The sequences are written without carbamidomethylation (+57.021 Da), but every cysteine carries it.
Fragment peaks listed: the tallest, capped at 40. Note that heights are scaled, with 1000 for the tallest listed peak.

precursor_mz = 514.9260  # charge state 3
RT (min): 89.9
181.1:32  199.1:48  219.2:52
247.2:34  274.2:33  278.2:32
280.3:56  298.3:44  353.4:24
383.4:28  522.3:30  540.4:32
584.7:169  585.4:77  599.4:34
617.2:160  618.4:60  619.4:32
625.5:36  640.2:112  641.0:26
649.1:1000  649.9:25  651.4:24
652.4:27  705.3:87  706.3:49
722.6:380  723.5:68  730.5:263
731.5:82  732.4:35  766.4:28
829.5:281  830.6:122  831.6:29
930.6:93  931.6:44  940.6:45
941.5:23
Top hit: VFQFRDDIM(+15.99)EVK
Confidence: 90%
Close rivals: none
Mass error: +0.9 ppm
Matched intensity: 47%
Backbone bonds with an ion: 2 of 11
Neutral mass: 1541.756 Da
Peak labels:
181.1:32(?)  199.1:48(?)  219.2:52(a2+)
247.2:34(b2+)  274.2:33(?)  278.2:32(?)
280.3:56(?)  298.3:44(?)  353.4:24(?)
383.4:28(?)  522.3:30(?)  540.4:32(?)
584.7:169(y9++ or b9++)  585.4:77(?)  599.4:34(?)
617.2:160(y5-H2O+)  618.4:60(?)  619.4:32(?)
625.5:36(?)  640.2:112(?)  641.0:26(?)
649.1:1000(y10++)  649.9:25(?)  651.4:24(?)
652.4:27(?)  705.3:87(?)  706.3:49(?)
722.6:380(y11++)  723.5:68(?)  730.5:263(?)
731.5:82(?)  732.4:35(?)  766.4:28(?)
829.5:281(?)  830.6:122(?)  831.6:29(?)
930.6:93(?)  931.6:44(?)  940.6:45(?)
941.5:23(?)

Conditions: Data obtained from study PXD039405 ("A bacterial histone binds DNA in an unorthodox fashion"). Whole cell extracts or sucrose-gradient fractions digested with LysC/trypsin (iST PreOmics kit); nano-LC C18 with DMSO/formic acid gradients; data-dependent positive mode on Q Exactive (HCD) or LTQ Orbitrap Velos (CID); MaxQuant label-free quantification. Conditions of this sample: organism: Bdellovibrio bacteriovorus; material: cells; extract: sucrose gradient top fraction (soluble cytosolic proteins); method: LTQ Orbitrap Velos, CID, 120 min stepped gradient. Proteins were subjected to digestion with trypsin. Precursor fragmentation: CID. Fragment masses are of low resolution, good to about 0.5 m/z.